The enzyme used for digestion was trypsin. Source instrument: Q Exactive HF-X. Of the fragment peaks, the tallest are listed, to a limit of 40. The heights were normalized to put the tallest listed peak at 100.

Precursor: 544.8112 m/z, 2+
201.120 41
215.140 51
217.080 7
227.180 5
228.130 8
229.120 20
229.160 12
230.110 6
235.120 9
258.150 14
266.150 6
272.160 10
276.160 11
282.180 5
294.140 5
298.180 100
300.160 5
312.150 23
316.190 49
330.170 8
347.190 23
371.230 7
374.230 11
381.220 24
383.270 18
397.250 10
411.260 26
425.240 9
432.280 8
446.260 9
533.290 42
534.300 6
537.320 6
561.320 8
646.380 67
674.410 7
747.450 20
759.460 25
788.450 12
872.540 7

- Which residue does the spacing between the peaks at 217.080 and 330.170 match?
  Delta = 113.090; match: leucine or isoleucine (L/I) (residue mass 113.084).

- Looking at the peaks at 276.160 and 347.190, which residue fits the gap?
  Between the peaks lies a gap of 71.030, matching alanine (A), for which the residue mass is 71.037.

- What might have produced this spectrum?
  ESLILSVAEK, very high

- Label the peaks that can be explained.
  y2 at 276.16 | y3 at 347.19 | y4 at 446.26 | y5 at 533.29 | y6 at 646.38 | y7 at 759.46 | y8 at 872.54 | b2 at 217.08 | b3 at 330.17 | y2-18 at 258.15 | y7-18(2+) at 371.23 | b3-18 at 312.15 | b4-18 at 425.24

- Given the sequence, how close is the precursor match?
  Calc. m/z 544.8135, error -4.3 ppm.

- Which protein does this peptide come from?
  MIA SH3 domain ER export factor 3 (Mia3, A0ABK0LMS4), residues 971 to 980.

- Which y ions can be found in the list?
  y2, y3, y4, y5, y6, y7 and y8.